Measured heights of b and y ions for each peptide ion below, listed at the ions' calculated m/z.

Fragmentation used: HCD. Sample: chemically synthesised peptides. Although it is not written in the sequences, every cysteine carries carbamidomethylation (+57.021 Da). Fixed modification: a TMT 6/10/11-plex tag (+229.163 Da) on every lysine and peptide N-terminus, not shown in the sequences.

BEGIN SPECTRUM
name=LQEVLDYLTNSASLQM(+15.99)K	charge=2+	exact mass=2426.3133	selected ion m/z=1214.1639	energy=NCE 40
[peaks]
343.254[40] "b1"
376.276[27] "y1"
471.313[36] "b2"
523.311[4] "y2"
600.355[79] "b3"
651.370[4] "y3"
699.424[53] "b4"
764.454[2] "y4"
812.508[25] "b5"
851.486[4] "y5"
922.523[1] "y6"
927.535[100] "b6"
1009.555[2] "y7"
1090.598[36] "b7"
1123.598[2] "y8"
1203.682[21] "b8"
1224.646[2] "y9"
1304.730[8] "b9"
1418.773[7] "b10"
1500.793[1] "y11"
1505.805[4] "b11"
1576.842[2] "b12"
1663.874[4] "b13"
1776.958[2] "b14"
END SPECTRUM

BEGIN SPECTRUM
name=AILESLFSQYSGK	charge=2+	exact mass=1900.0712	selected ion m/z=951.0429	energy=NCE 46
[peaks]
301.207[100] "b1"
376.276[9] "y1"
414.291[57] "b2"
433.297[12] "y2"
520.329[12] "y3"
527.375[24] "b3"
656.418[26] "b4"
683.393[6] "y4"
743.450[18] "b5"
811.451[1] "y5"
856.534[4] "b6"
898.483[2] "y6"
1003.603[2] "b7"
1045.552[1] "y7"
END SPECTRUM

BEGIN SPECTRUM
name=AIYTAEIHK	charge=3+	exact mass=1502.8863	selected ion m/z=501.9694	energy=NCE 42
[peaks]
257.171[66] "y2++"
301.207[36] "b1"
313.713[3] "y3++"
376.276[100] "y1"
414.291[60] "b2"
513.335[67] "y2"
577.355[44] "b3"
626.419[11] "y3"
678.402[47] "b4"
749.440[32] "b5"
755.461[4] "y4"
826.498[4] "y5"
878.482[29] "b6"
991.566[1] "b7"
1090.609[1] "y7"
END SPECTRUM

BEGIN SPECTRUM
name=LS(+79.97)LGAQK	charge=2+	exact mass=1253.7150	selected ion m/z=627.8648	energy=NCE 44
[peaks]
343.254[100] "b1"
376.276[98] "y1"
504.334[39] "y2"
510.253[3] "b2"
575.371[23] "y3"
632.393[52] "y4"
680.358[2] "b4"
745.477[18] "y5"
879.454[1] "b6"
END SPECTRUM

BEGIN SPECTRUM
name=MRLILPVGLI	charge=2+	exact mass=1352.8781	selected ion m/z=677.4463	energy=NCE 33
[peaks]
132.102[10] "y1"
245.186[12] "y2"
302.207[4] "y3"
361.211[1] "b1"
428.786[18] "b5++"
477.312[33] "b6++"
498.329[18] "y5"
517.312[2] "b2"
526.846[41] "b7++"
555.357[99] "b8++"
611.413[8] "y6"
611.899[100] "b9++"
630.396[1] "b3"
743.480[6] "b4"
856.564[18] "b5"
1052.685[9] "b7"
1109.707[19] "b8"
1222.791[3] "b9"
END SPECTRUM

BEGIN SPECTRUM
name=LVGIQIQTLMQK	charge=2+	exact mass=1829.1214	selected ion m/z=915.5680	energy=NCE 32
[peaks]
343.254[100] "b1"
376.276[82] "y1"
442.323[32] "b2"
499.344[18] "b3"
504.334[18] "y2"
612.428[26] "b4"
635.375[20] "y3"
740.487[24] "b5"
748.459[12] "y4"
849.507[24] "y5"
853.571[20] "b6"
977.565[26] "y6"
981.629[11] "b7"
1082.677[11] "b8"
1090.649[14] "y7"
1195.761[9] "b9"
1218.708[29] "y8"
1331.792[9] "y9"
1388.813[26] "y10"
1487.882[32] "y11"
END SPECTRUM

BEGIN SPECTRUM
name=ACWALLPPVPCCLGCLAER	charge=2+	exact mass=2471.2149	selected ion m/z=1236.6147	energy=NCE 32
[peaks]
175.119[4] "y1"
301.207[5] "b1"
375.199[1] "y3"
461.238[8] "b2"
647.317[10] "b3"
648.313[2] "y5"
705.335[1] "y6"
718.354[32] "b4"
764.857[11] "y13++"
831.438[74] "b5"
944.523[100] "b6"
978.450[2] "y8"
1235.533[11] "y10"
1334.601[1] "y11"
1431.654[4] "y12"
1528.707[48] "y13"
1641.791[4] "y14"
1754.875[1] "y15"
END SPECTRUM

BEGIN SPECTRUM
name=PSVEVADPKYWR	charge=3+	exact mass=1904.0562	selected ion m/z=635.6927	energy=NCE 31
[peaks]
175.119[4] "y1"
489.790[100] "y5++"
513.323[2] "b3"
632.356[2] "y8++"
642.366[5] "b4"
691.408[2] "b9++"
741.434[2] "b5"
772.940[2] "b10++"
812.472[2] "b6"
865.980[3] "b11++"
927.498[41] "b7"
978.572[3] "y5"
END SPECTRUM

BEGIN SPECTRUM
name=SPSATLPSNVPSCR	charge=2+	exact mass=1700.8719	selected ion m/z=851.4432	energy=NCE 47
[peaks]
175.119[55] "y1"
317.202[100] "b1"
335.150[14] "y2"
414.255[2] "b2"
422.182[4] "y3"
501.287[25] "b3"
519.234[51] "y4"
572.324[41] "b4"
618.303[12] "y5"
673.372[49] "b5"
732.346[5] "y6"
786.456[16] "b6"
819.378[3] "y7"
916.431[17] "y8"
1029.515[4] "y9"
1130.562[1] "y10"
1201.599[1] "y11"
1288.631[1] "y12"
1385.684[2] "y13"
END SPECTRUM